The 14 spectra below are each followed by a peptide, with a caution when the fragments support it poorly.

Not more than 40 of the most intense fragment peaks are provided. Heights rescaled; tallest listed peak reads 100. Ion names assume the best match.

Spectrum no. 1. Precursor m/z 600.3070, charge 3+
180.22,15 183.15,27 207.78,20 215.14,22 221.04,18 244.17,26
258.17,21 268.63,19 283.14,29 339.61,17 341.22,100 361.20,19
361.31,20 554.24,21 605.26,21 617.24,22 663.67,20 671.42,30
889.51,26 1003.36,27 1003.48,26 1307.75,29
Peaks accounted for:
- 244.17: y2 +PK
- 341.22: y3 +P
- 215.14: b2 +IT
Call: ITPIESFFNFFDPPK
Estimated confidence: 0.60

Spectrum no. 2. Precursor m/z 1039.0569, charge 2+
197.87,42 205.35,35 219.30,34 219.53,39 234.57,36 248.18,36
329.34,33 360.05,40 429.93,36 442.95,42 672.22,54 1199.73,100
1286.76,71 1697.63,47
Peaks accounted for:
- 1199.73: y11
- 1286.76: y12 +S
Call: ASNEEFLSPISEILSISLK
Estimated confidence: 0.60

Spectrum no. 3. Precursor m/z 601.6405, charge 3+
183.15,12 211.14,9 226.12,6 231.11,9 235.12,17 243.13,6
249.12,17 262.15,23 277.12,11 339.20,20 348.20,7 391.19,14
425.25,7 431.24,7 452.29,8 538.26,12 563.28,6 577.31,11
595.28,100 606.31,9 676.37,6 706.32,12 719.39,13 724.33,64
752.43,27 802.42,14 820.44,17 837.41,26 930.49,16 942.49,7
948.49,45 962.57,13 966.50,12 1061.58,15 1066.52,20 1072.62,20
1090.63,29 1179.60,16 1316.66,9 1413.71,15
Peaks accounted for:
- 262.15: y2 +SR
- 391.19: y3 +E
- 538.26: y4 +F
- 595.28: y5 +G
- 724.33: y6 +E
- 837.41: y7 +L
- 1066.52: y9 +TQ
- 1179.60: y10 +I
- 1316.66: y11 +H
- 1413.71: y12 +P
- 277.12: b2 +EF
- 966.50: b8
- 706.32: y6-H2O
- 606.31: b5-H2O
- 719.39: b6-H2O
- 820.44: b7-H2O
- 948.49: b8-H2O
- 1061.58: b9-H2O
- 249.12: a2
- 183.15: int(LP-CO)
- 211.14: int(LP)
- 235.12: int(PH)
- 243.13: int(LE)
- 348.20: int(LPH)
- 577.31: int(PHITQ)
Call: EFLPHITQLEGFESR
Estimated confidence: 0.99
Bonds covered: 11 of 14

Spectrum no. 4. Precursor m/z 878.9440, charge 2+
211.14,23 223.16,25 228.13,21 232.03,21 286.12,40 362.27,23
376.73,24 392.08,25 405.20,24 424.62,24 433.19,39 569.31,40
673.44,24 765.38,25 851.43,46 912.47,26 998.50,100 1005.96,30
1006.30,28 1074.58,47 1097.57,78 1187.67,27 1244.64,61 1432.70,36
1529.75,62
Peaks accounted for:
- 851.43: y7
- 998.50: y8 +F
- 1097.57: y9 +V
- 1244.64: y10 +F
- 1432.70: y12 +GM
- 1529.75: y13 +P
- 765.38: y13^2
- 228.13: b3 +GGI
- 211.14: int(IP)
- 286.12: int(PGM)
- 433.19: int(PGMF)
Call: GGIPGMFVFFEMSPLK
Estimated confidence: 0.90
Bonds covered: 6 of 15

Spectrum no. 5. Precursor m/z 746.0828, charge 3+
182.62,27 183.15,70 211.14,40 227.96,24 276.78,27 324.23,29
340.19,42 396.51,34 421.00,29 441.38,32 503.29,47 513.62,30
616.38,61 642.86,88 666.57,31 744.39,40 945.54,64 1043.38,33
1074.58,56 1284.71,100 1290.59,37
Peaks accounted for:
- 503.29: y4
- 616.38: y5 +L
- 945.54: y8 +TDI
- 1074.58: y9 +E
- 1284.71: y11 +PI
- 642.86: y11^2
- 183.15: int(PL-CO)
- 211.14: int(PL)
- 324.23: int(PLL)
- 340.19: int(PIE)
Call: WQNTVPLLPIETDILSQLR
Estimated confidence: 0.90
Bonds covered: 5 of 18

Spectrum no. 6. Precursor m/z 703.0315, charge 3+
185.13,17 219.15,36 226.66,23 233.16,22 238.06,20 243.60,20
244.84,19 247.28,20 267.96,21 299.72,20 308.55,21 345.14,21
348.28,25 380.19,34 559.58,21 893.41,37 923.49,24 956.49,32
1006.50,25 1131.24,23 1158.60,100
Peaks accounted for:
- 380.19: b3 +EHI
- 893.41: b8
- 1006.50: b9 +L
- 923.49: b16^2
Call: EHINGVNELFTILHDLTAA
Estimated confidence: 0.60

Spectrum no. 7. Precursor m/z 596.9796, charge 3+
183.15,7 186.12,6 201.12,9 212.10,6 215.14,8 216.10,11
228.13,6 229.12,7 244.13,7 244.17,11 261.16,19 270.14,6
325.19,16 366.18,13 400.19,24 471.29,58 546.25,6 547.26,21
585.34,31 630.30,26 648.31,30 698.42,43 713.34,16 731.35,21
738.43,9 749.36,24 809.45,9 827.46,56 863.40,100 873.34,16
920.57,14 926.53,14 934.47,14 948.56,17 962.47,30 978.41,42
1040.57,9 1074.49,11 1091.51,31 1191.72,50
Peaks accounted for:
- 261.16: y2 +NK
- 471.29: y4 +PI
- 585.34: y5 +N
- 698.42: y6 +I
- 827.46: y7 +E
- 926.53: y8 +V
- 1040.57: y9 +N
- 400.19: b3 +RQD
- 547.26: b4 +F
- 648.31: b5 +T
- 749.36: b6 +T
- 863.40: b7 +N
- 962.47: b8 +V
- 1091.51: b9 +E
- 244.13: y2-NH3
- 809.45: y7-H2O
- 630.30: b5-H2O
- 731.35: b6-H2O
- 366.18: b6-H2O^2
- 1074.49: b9-NH3
- 934.47: a8
- 201.12: int(VE-CO)
- 212.10: int(NP)
- 216.10: int(TN)
- 228.13: int(IN)
- 229.12: int(VE)
- 325.19: int(INP)
Call: RQDFTTNVEINPINK
Estimated confidence: 0.99
Bonds covered: 10 of 14

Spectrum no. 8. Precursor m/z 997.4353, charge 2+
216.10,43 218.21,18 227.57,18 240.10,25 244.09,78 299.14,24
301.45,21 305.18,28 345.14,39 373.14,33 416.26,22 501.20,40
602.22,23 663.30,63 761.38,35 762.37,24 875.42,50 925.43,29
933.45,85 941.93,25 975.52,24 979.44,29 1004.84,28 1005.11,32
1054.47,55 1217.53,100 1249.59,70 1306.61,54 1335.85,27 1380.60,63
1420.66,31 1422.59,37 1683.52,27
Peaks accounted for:
- 305.18: y3 +GTK
- 663.30: y6 +NED
- 762.37: y7 +V
- 925.43: y8 +Y
- 1054.47: y9 +E
- 1217.53: y10 +Y
- 1380.60: y11 +Y
- 244.09: b2 +DQ
- 373.14: b3 +E
- 501.20: b4 +Q
- 216.10: a2
- 345.14: a3
Call: DQEQLYYEYVNEDGTK
Estimated confidence: 0.99
Bonds covered: 10 of 15

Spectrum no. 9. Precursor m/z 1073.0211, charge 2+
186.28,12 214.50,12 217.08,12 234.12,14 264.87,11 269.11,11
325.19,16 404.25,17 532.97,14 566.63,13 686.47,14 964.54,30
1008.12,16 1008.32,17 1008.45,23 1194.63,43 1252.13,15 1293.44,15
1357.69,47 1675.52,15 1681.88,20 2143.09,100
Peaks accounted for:
- 404.25: y4
- 964.54: y10
- 1194.63: y12 +TE
- 1357.69: y13 +Y
- 1681.88: y16 +PNL
- 234.12: a2
- 325.19: int(PNL)
Call: NFSDPNLYTESSSSVLGSLK
Estimated confidence: 0.90
Bonds covered: 5 of 19

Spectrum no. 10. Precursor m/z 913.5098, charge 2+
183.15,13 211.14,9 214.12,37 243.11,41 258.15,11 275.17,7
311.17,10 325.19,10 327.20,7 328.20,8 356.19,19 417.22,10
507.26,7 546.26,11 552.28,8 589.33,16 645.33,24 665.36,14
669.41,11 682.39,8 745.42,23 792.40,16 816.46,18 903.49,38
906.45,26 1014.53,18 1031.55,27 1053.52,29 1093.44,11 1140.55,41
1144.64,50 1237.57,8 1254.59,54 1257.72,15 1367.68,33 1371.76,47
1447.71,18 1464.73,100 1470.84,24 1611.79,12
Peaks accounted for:
- 275.17: y2 +QK
- 589.33: y5 +NTV
- 745.42: y7 +GV
- 816.46: y8 +A
- 903.49: y9 +S
- 1031.55: y10 +Q
- 1144.64: y11 +L
- 1257.72: y12 +L
- 1371.76: y13 +N
- 1470.84: y14 +V
- 243.11: b3 +GNA
- 356.19: b4 +I
- 682.39: b7 +VNL
- 258.15: y2-NH3
- 1014.53: y10-NH3
- 552.28: b6-NH3
- 665.36: b7-NH3
- 328.20: a4
- 214.12: int(VN)
- 327.20: int(IVN)
Call: GNAIVNLLQSAGVNTVQK
Estimated confidence: 0.99
Bonds covered: 11 of 17

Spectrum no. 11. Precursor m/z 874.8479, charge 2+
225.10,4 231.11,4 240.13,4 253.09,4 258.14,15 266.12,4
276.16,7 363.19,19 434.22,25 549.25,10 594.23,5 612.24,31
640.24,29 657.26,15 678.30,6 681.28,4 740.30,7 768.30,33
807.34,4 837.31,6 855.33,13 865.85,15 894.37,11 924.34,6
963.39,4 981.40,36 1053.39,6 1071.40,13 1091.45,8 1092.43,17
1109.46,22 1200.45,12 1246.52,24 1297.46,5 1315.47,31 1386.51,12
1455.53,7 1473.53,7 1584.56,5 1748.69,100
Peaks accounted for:
- 276.16: y2 +EK
- 363.19: y3 +S
- 434.22: y4 +A
- 549.25: y5 +D
- 678.30: y6 +E
- 807.34: y7 +E
- 894.37: y8 +S
- 981.40: y9 +S
- 1109.46: y10 +Q
- 1246.52: y11 +H
- 681.28: y12^2 +D
- 640.24: b5
- 768.30: b6 +Q
- 855.33: b7 +S
- 1071.40: b9 +SE
- 1200.45: b10 +E
- 1315.47: b11 +D
- 1386.51: b12 +A
- 1473.53: b13 +S
- 258.14: y2-H2O
- 963.39: y9-H2O
- 1091.45: y10-H2O
- 1092.43: y10-NH3
- 837.31: b7-H2O
- 924.34: b8-H2O
- 1053.39: b9-H2O
- 1297.46: b11-H2O
- 1455.53: b13-H2O
- 1584.56: b14-H2O
- 231.11: a2
- 612.24: a5
- 740.30: a6
- 865.85: precursor-H2O^2
- 1748.69: precursor
- 225.10: int(DH-CO)
- 253.09: int(DH)
- 266.12: int(HQ)
Call: (pyro)-QFEDHQSSEEDASEK
Estimated confidence: 0.99
Bonds covered: 11 of 14

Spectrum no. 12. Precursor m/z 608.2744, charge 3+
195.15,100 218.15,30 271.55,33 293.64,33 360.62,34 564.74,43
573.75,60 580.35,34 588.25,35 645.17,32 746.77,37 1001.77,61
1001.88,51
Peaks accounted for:
- 588.25: y9^2
Call: YNAWIM(ox)EGFEEVYR
Estimated confidence: 0.60

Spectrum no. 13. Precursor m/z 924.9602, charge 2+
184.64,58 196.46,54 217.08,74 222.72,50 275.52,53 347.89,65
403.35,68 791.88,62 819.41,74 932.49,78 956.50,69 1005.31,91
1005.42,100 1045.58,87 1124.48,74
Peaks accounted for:
- 819.41: y7
- 932.49: y8 +L
- 1045.58: y9 +L
- 217.08: b2 +SE
Call: SEIDDLMLLVTDLDEK
Estimated confidence: 0.90
Bonds covered: 4 of 15

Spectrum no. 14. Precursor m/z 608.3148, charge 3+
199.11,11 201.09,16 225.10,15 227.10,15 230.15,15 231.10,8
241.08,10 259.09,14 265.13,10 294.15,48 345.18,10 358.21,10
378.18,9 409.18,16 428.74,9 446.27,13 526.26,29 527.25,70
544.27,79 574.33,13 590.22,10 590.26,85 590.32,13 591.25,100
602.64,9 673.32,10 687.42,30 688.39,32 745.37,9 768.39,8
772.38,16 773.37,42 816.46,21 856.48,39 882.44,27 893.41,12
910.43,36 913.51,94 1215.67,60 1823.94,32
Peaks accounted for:
- 446.27: y4
- 574.33: y5 +Q
- 687.42: y6 +L
- 816.46: y7 +E
- 913.51: y8 +P
- 773.37: b6
- 910.43: b7 +H
- 225.10: b2-H2O
- 378.18: b6-H2O^2
- 893.41: b7-NH3
- 745.37: a6
- 882.44: a7
- 602.64: precursor-NH3^3
Call: QNRPYNHPELQGITR
Estimated confidence: 0.90
Bonds covered: 6 of 14

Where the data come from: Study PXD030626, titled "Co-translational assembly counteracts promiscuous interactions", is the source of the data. The sample was obtained from Saccharomyces cerevisiae. Enzyme: trypsin. Instrument = Orbitrap Fusion Lumos. Processing: isotope clusters collapsed and converted to charge 1; other peaks left as measured.